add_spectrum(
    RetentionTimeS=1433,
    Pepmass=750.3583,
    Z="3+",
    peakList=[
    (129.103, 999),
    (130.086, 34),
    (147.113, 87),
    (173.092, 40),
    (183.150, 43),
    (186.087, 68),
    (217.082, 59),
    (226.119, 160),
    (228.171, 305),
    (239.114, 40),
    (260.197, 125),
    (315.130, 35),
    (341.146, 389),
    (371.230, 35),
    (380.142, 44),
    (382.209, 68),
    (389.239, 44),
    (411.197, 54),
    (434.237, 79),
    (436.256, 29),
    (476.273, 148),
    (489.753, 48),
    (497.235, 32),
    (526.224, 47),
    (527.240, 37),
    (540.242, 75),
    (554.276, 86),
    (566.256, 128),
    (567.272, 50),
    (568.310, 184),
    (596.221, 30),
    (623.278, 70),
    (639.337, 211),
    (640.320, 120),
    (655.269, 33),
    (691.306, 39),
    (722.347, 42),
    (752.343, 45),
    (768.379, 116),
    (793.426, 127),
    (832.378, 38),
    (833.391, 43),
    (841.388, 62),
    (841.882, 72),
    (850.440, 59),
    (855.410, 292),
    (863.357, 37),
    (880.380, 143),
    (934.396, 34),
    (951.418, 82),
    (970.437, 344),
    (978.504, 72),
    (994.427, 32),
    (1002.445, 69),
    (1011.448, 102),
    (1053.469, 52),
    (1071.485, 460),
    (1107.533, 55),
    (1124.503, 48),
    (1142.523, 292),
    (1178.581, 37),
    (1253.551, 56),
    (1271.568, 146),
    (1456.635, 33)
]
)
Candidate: VKPQDPQGQEATDSEYSEIK - confident, 99%
Mods: none
Elemental formula: C95H149N25O38
Calculated monoisotopic mass: 2248.0495 Da
Matched intensity: 87%
Bonds covered: 15 of 19
Measured neutral mass: 2248.053 Da
Residues whose order the peaks leave open: V1-K2, P3-D5, P6-Q7
Fragment annotation: y1-H2O 129.103, y1-NH3 130.086, y1 147.113, internal AT 173.092, internal QG 186.087, internal TD 217.082, internal PQ 226.119, b2 228.171, y2 260.197, internal GQE 315.130, internal PQD 341.146, y3-H2O 371.230, y3 389.239, internal PQGQ 411.197, b4-NH3 436.256, y4 476.273, b9 2+ 489.753, y9-H2O 2+ 527.240, internal PQGQE 540.242, b10 2+ 554.276, internal PQDPQ 566.256, b5 568.310, internal PQDPQG 623.278, y5 639.337, b12 2+ 640.320, y12-H2O 2+ 691.306, y6 768.379, b7 793.426, y15-H2O 2+ 832.378, y15 2+ 841.388, y15 2+ M+1 841.882, b8 850.440, y7 855.410, y8 970.437, b9 978.504, y18-H2O 2+ 1002.445, y18 2+ 1011.448, y9-H2O 1053.469, y9 1071.485, b10 1107.533, y10-H2O 1124.503, y10 1142.523, b11 1178.581, y11-H2O 1253.551, y11 1271.568, y13 1456.635

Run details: The sample: run type: standard. Tandem mass spectra were obtained by HCD. The peptides are synthetic standards.